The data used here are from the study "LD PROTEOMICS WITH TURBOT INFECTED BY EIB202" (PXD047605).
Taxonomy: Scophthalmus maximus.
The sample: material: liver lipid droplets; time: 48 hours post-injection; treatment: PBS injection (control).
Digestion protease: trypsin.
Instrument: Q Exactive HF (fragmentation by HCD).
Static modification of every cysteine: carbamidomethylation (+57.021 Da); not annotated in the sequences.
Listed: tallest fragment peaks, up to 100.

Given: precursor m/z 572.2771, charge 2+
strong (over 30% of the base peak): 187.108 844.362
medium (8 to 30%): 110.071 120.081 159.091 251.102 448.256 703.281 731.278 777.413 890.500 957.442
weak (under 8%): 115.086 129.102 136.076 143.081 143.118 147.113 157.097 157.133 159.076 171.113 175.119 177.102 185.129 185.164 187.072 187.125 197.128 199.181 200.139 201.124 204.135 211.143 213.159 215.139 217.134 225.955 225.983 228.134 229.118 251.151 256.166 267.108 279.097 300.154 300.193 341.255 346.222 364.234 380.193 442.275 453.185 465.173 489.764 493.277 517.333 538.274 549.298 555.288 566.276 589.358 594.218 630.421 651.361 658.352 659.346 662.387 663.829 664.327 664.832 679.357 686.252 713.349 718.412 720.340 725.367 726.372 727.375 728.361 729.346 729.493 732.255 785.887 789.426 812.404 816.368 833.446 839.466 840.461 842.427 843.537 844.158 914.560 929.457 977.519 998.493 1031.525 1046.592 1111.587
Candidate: DYWEHILPA
Match confidence: strong
Close rivals: none
Chemical formula: C55H74N12O15
Theoretical neutral mass: 1142.5397 Da
Precursor error: -0.0 ppm
Intensity explained: 53%
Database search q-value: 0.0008
Ions assigned:
y2 187.108
b6 844.362
b5 731.278
a2 251.102
b7 957.442
a5 703.281
Imm-H 110.071
Imm-W 159.091
a6 816.368
Imm-Y 136.076
internal WEHI 566.276
internal WEH 453.185
internal EHI 380.193
a7 929.457
internal LP 211.143
internal HI 251.151
internal EHIL 493.277
b4 594.218
b2 279.097
internal HIL 364.234
y3 300.193
internal EH 267.108
b3 465.173